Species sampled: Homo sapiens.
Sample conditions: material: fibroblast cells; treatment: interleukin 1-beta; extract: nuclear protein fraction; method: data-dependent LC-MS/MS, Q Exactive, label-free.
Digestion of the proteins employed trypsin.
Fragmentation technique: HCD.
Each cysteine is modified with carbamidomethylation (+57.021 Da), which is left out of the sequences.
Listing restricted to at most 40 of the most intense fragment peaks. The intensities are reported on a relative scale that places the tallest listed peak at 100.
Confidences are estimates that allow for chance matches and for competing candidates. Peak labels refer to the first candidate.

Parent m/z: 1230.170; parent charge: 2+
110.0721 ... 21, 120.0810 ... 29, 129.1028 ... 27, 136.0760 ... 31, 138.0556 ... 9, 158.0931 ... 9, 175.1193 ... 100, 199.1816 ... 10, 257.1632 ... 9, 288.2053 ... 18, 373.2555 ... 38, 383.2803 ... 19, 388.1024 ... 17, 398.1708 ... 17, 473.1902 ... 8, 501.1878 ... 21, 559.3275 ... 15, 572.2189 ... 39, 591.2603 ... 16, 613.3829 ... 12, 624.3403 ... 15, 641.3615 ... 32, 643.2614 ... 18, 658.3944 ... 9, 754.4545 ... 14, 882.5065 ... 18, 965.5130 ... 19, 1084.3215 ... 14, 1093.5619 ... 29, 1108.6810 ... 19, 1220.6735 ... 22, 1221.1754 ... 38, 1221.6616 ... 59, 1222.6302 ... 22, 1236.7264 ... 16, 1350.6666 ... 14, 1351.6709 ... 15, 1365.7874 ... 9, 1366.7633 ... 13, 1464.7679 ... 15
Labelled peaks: 175.1193 -> y_1, 373.2555 -> y_3, 1221.1754 -> precursor-NH3^2+, 641.3615 -> b_5, 136.0760 -> immonium Y, 1093.5619 -> y_10, 1222.6302 -> y_11, 1220.6735 -> precursor-H2O^2+, 965.5130 -> y_9, 383.2803 -> b_3, 1108.6810 -> b_9, 882.5065 -> b_7, 1236.7264 -> b_10, 624.3403 -> b_5-NH3, 559.3275 -> y_5, 1351.6709 -> y_12 M+1, 754.4545 -> b_6, 1350.6666 -> y_12, 199.1816 -> a_2, 257.1632 -> y_2-NH3, 1365.7874 -> b_11, 658.3944 -> y_6, 158.0931 -> y_1-NH3
Putative peptide: LLREELQLLQEQGSYVGEVVR isolated at M+1 (90%)
Calculated monoisotopic mass: 2457.3227 Da
Explained intensity: 60%
Bonds covered: 12 of 20
Protein's organism: Homo sapiens
Observed mass: 2458.325 Da (M+1 peak)